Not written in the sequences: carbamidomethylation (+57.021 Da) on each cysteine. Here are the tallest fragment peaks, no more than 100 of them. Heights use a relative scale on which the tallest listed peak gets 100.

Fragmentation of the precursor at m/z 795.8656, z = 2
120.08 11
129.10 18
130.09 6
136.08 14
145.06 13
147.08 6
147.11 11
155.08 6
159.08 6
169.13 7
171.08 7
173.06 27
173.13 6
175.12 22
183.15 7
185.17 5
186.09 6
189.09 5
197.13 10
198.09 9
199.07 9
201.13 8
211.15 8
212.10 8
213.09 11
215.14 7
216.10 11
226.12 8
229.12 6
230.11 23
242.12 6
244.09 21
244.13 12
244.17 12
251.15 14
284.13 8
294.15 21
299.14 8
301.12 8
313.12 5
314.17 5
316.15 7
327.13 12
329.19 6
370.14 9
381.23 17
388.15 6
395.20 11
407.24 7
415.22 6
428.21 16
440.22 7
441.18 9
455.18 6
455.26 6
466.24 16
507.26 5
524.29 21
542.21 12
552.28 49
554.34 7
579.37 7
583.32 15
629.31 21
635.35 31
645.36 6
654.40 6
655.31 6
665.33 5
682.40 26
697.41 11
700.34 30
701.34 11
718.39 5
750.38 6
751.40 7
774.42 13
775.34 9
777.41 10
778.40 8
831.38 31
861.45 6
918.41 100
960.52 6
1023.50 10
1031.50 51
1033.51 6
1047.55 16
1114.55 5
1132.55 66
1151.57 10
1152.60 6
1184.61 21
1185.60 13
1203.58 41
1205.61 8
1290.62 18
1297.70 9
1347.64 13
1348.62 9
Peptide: DGAGSATLSMAYAGYR (prob. 0.99)
PTMs: none
Chemical formula: C67H103N19O24S
Error: +1.4 ppm
Measured neutral mass: 1589.717 Da
Residues the ladder does not order: D1-G2, G14-Y15
Annotated peaks:
| m/z | ion |
|---|---|
| 175.12 | y1 |
| 395.20 | y3 |
| 466.24 | y4 |
| 629.31 | y5 |
| 700.34 | y6 |
| 831.38 | y7 |
| 918.41 | y8 |
| 1031.50 | y9 |
| 1132.55 | y10 |
| 1203.58 | y11 |
| 1290.62 | y12 |
| 1347.64 | y13 |
| 173.06 | b2 |
| 244.09 | b3 |
| 301.12 | b4 |
| 388.15 | b5 |
| 370.14 | b5-18 |
| 441.18 | b6-18 |
| 655.31 | b8-18 |
| 145.06 | a2 |
| 216.10 | a3 |
| 159.08 | internal SA |
| 173.13 | internal LS-28 |
| 186.09 | internal GAG |
| 197.13 | internal TL-18 |
| 201.13 | internal LS |
| 215.14 | internal TL |
| 136.08 | imm(Y) |

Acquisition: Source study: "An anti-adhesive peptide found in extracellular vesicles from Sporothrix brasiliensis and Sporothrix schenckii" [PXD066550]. The specimen is from Sporothrix sp. Peptides were produced with trypsin as the protease. Peptides were fragmented with HCD and the spectra were recorded on Orbitrap Exploris 480.